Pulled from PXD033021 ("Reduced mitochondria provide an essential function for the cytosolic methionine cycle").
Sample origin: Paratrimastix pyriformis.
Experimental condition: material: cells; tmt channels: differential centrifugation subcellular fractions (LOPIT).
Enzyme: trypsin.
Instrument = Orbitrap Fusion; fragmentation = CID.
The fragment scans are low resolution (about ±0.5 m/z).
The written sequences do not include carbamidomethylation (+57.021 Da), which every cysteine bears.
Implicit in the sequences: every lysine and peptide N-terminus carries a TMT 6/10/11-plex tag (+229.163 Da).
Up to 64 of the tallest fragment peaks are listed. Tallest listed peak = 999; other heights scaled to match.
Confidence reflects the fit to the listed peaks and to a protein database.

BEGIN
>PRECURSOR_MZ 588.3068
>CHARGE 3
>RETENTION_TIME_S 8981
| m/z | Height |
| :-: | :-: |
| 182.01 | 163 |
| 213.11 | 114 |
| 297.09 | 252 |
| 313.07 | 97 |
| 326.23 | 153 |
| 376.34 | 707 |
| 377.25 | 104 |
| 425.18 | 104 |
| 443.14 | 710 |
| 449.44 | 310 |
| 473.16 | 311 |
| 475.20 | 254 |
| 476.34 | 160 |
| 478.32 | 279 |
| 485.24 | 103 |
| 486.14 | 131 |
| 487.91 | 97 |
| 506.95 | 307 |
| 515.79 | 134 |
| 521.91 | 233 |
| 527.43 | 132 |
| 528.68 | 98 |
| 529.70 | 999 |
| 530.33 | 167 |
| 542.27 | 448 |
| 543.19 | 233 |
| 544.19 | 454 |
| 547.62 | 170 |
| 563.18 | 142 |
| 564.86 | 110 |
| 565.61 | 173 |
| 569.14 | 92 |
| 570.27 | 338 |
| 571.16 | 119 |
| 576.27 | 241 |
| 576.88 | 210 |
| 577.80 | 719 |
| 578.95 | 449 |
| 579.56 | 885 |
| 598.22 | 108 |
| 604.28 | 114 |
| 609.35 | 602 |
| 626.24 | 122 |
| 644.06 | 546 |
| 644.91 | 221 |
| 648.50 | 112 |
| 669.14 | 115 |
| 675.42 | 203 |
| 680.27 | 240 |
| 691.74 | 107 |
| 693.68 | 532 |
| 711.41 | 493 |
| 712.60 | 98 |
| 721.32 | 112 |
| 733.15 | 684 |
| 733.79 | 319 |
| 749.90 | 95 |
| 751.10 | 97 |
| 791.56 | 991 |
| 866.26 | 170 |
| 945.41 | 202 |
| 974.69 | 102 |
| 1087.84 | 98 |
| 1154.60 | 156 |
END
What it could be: {"APTVLWDAAPAQMY": "90%"}
Formula: C79[13C]4H124N17[15N]O22S
Matched intensity: 27%
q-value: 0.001
Source protein: OV-16 antigen (PAPYR_2988, A0ABQ8UNK3)
Protein positions: 191-204
Measured neutral mass: 1761.899 Da
Termini: one end was not made by the enzyme
Order not fixed by the main ion series: A1-V4, A11-Q12
Fragment ions:
ion	m/z
y1	182.01
y2	313.07
y5	609.35
y6	680.27
y8	866.26
b4	598.22
b5	711.41
b7²⁺	506.95
b8²⁺	542.27
b9	1154.60
b9²⁺	577.80
b10²⁺	626.24
b13²⁺	791.56
b5 M+1	712.60